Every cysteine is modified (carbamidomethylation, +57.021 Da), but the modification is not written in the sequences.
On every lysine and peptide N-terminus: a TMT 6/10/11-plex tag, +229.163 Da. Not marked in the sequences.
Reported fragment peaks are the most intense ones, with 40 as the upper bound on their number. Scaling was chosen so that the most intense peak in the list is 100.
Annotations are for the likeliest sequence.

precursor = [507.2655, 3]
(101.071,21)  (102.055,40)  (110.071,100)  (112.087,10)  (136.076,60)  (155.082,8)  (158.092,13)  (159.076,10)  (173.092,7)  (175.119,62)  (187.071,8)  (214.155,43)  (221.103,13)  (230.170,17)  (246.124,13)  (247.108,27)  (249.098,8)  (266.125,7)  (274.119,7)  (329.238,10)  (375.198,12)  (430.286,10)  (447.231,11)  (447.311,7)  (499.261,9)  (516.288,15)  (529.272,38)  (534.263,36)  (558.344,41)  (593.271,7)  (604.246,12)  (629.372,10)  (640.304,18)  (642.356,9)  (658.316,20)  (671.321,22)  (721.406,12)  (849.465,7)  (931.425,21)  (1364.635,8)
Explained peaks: 175.119 y1, 447.231 y4, 534.263 y5, 671.321 y6, 329.238 b1, 430.286 b2, 558.344 b3, 721.406 b4, 849.465 b5, 158.092 y1-NH3, 266.125 int QH, 101.071 immonium Q, 110.071 immonium H, 112.087 immonium R-NH3, 136.076 immonium Y, 230.170 cleaved tag
Sequence: VTQYQHSSGQR
Probability correct: 99%
Mods: only the fixed ones
Elemental formula: C61[13C]4H103N20[15N]O21
Share of listed intensity explained: 54%
Bonds covered: 8 of 10
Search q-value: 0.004
Protein match: Protein transport protein Sec23A (SEC23A, Q15436)
Protein positions: 482-492
Organism: Homo sapiens
Stretches of unproven order: S8-Q10

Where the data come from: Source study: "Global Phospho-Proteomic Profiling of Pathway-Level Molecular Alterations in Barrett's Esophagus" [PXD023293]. The biological material was derived from Homo sapiens. Conditions of this sample: material: esophageal biopsy; multiplexed: Barrett's esophagus, paired adjacent normal and non-Barrett's control biopsies. Proteolysis: trypsin. For these measurements the instrument was Q Exactive HF-X. These are deconvoluted peaks, so an ion of higher charge, the precursor included, can appear at its 1+ m/z.